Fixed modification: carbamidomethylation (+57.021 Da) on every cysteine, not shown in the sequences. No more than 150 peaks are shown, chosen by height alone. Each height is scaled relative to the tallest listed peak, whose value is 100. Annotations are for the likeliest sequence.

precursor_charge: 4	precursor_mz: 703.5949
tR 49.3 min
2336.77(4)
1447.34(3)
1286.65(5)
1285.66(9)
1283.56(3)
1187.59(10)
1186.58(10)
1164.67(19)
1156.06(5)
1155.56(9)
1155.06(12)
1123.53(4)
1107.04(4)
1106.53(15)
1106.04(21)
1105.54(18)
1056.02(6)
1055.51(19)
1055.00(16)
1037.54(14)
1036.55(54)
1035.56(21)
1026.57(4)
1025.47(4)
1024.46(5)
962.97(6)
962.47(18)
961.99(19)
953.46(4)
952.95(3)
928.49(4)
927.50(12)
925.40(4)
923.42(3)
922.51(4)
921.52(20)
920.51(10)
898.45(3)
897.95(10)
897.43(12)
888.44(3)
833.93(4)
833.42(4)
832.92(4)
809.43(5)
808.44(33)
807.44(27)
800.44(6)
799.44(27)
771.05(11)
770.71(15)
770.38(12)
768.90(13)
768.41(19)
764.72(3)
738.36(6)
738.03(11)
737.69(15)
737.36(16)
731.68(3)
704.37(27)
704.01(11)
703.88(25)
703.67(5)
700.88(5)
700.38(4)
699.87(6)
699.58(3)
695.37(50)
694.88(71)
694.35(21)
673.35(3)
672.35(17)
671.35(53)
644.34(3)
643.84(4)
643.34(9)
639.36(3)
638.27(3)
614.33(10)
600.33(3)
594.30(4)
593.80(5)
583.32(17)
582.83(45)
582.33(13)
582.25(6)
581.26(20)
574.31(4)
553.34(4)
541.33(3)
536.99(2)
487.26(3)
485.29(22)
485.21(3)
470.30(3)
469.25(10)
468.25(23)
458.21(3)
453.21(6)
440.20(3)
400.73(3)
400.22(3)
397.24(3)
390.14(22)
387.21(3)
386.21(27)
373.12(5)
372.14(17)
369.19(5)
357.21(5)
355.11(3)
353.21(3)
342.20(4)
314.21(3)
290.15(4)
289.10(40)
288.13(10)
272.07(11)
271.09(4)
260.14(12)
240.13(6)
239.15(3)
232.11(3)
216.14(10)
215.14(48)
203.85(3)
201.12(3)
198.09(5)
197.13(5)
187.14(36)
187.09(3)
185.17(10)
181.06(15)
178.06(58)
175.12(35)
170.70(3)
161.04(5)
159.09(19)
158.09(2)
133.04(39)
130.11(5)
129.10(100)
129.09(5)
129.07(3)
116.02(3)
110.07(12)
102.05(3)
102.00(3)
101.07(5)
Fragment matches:
* 101.07 = imm. Q
* 102.05 = imm. E
* 110.07 = imm. H
* 133.04 = a1
* 158.09 = y1-NH3
* 159.09 = imm. W
* 175.12 = y1
* 271.09 = b2-H2O
* 272.07 = b2-NH3
* 289.10 = b2
* 314.21 = internal TIV
* 369.19 = y3-NH3
* 372.14 = b3-H2O
* 373.12 = b3-NH3
* 386.21 = y3
* 390.14 = b3
* 400.22 = y7++
* 400.73 = y7++ M+1
* 468.25 = y4-NH3
* 485.21 = b4-H2O
* 485.29 = y4
* 593.80 = y10++
* 594.30 = y10++ M+1
* 614.33 = y5
* 643.34 = y11++
* 643.84 = y11++ M+1
* 644.34 = y11++ M+2
* 671.35 = y6
* 672.35 = y6 M+1
* 673.35 = y6 M+2
* 699.87 = y12++
* 700.38 = y12++ M+1
* 700.88 = y12++ M+2
* 737.36 = y18+++
* 737.69 = y18+++ M+1
* 738.03 = y18+++ M+2
* 768.41 = y13++
* 770.38 = y19+++
* 770.71 = y19+++ M+1
* 771.05 = y19+++ M+2
* 799.44 = y7
* 800.44 = y7 M+1
* 832.92 = y14++
* 833.42 = y14++ M+1
* 833.93 = y14++ M+2
* 888.44 = y15-H2O++
* 927.50 = y8
* 952.95 = y16-H2O++
* 953.46 = y16-H2O++ M+1
* 961.99 = y16++
* 1026.57 = y9
* 1055.00 = y17++
* 1055.51 = y17++ M+1
* 1056.02 = y17++ M+2
* 1105.54 = y18++
* 1106.04 = y18++ M+1
* 1155.06 = y19++
* 1155.56 = y19++ M+1
* 1156.06 = y19++ M+2
* 1186.58 = y10
* 1187.59 = y10 M+1
* 1285.66 = y11
* 1286.65 = y11 M+1
Top hit: CQTIVTWEEEHLVCVQKGEVPNR (prob. 0.99)
Mods: only the fixed ones
Molecular formula: C120H191N35O39S2
Theoretical neutral mass: 2810.3480 Da
Matched intensity: 41%
Cleavages seen: 19 of 22
Taxon: Homo sapiens
Residues the ladder does not order: C1-Q2, P21-N22

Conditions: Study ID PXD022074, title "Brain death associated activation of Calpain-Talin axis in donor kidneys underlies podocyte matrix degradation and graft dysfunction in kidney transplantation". The biological material was derived from Homo sapiens. The digesting enzyme was trypsin. Analysis was carried out on Q Exactive HF.